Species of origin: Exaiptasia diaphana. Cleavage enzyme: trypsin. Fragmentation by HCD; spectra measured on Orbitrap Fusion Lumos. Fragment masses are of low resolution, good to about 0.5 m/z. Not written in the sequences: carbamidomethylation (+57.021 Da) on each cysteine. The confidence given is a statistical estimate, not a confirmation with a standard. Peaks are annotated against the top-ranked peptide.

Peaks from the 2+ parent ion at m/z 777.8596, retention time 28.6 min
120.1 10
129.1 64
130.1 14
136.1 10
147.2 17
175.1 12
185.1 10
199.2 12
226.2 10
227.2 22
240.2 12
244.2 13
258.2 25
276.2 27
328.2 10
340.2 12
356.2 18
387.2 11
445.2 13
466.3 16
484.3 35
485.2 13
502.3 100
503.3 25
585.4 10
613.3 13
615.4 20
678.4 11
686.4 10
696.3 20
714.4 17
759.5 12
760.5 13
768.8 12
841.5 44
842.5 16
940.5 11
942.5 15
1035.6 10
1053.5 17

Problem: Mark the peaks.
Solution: {"147.2": "y1", "276.2": "y2", "502.3": "y4", "615.4": "y5", "841.5": "y7", "942.5": "y8", "484.3": "b4", "613.3": "b5", "714.4": "b6", "940.5": "b8", "1053.5": "b9", "129.1": "y1-H2O", "258.2": "y2-H2O", "387.2": "y3-H2O", "466.3": "b4-H2O", "696.3": "b6-H2O", "1035.6": "b9-H2O", "686.4": "a6", "768.8": "precursor-H2O^2", "485.2": "b4 isotope", "503.3": "y4 isotope", "842.5": "y7 isotope"}

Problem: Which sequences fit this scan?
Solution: [-17.0265]-QEKDETPEIPEEK
Match probability: 99%

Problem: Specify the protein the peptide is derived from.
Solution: Reticulon-like protein (A0A913Y055), residues 58 to 70.

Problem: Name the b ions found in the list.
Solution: b4, b5, b6, b8 and b9.

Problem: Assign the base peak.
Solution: Ion: y4. m/z: 502.3. Corresponds to the last 4 residues (PEEK), charge 1+.